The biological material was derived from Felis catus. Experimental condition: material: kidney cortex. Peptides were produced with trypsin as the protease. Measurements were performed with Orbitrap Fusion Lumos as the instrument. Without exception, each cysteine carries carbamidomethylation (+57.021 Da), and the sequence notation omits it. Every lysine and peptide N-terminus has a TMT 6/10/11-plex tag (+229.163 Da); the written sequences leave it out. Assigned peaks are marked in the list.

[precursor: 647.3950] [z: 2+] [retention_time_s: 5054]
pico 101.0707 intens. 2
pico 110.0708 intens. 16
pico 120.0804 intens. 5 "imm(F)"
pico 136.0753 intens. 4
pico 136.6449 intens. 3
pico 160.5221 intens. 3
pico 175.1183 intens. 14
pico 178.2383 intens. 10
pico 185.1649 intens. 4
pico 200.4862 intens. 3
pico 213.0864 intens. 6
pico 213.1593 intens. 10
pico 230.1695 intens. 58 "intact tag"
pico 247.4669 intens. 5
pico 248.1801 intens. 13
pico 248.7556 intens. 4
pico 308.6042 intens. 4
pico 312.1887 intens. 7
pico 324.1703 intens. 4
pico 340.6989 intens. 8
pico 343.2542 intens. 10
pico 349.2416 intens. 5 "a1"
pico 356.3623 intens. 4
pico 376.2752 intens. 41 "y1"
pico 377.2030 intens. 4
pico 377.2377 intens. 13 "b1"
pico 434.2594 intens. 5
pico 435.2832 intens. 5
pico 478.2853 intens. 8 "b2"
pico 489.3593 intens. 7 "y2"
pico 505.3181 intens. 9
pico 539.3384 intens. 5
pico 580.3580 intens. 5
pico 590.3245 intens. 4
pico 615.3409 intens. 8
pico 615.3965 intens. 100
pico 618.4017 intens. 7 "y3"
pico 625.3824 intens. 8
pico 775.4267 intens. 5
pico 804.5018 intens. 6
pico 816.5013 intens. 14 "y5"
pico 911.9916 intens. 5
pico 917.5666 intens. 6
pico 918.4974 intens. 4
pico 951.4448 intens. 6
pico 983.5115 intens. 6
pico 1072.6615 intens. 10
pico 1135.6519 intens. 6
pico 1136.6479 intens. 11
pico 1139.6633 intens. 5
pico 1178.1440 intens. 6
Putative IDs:
#1 FTPTELK: high
Elemental formula: C55[13C]8H102N10[15N]2O16
Calculated monoisotopic mass: 1292.7746 Da
Error: +0.7 ppm
Intensity explained: 30%
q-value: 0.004
Protein match: Uncharacterized protein (PAPSS1, A0ABI7ZHP6)
Residues: 434-440
Organism: Felis catus
Residues whose order the peaks leave open: P3-T4